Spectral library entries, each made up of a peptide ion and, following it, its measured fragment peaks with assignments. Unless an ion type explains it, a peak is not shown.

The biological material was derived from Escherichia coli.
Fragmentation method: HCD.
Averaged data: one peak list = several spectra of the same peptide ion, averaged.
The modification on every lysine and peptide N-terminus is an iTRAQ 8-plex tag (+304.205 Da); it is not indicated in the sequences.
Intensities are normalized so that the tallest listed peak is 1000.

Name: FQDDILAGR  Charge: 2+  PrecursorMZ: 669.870
101.07 184 = immonium Q
158.09 291 = y1-17
175.12 611 = y1
215.11 212 = y2-17
232.14 215 = y2
286.15 211 = y3-17
303.18 266 = y3
305.21 276 = whole tag
416.26 238 = y4
424.28 197 = a1
452.28 429 = b1
529.35 1000 = y5
580.34 120 = b2
644.37 605 = y6
661.35 91 = precursor-17(2+)
695.37 202 = b3
759.40 238 = y7
810.39 592 = b4
870.44 167 = y8-17
887.46 381 = y8
923.48 266 = b5
Match probability: 99%

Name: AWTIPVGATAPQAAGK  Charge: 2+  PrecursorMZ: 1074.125
157.10 48 = int. VG
169.13 58 = int. PV-28
197.13 39 = int. PV
226.12 121 = int. PQ
254.15 49 = int. PVG
297.16 124 = int. APQ
305.21 203 = whole tag
325.19 55 = int. PVGA
348.25 81 = a1
368.20 76 = int. APQA
376.25 1000 = b1
426.24 37 = int. PVGAT
451.32 155 = y1
497.28 81 = int. PVGATA
508.34 253 = y2
534.34 193 = a2
562.33 353 = b2
579.38 157 = y3
635.39 69 = a3
645.37 500 = b3-18
650.42 121 = y4
663.38 596 = b3
748.47 121 = a4
758.45 260 = b4-18
776.47 450 = b4
875.53 517 = y6
946.57 105 = y7
1047.62 68 = y8
1100.65 36 = b8
1175.67 96 = y10
1272.74 47 = b10
1353.79 37 = y12-18
1371.80 371 = y12
Match probability: 99%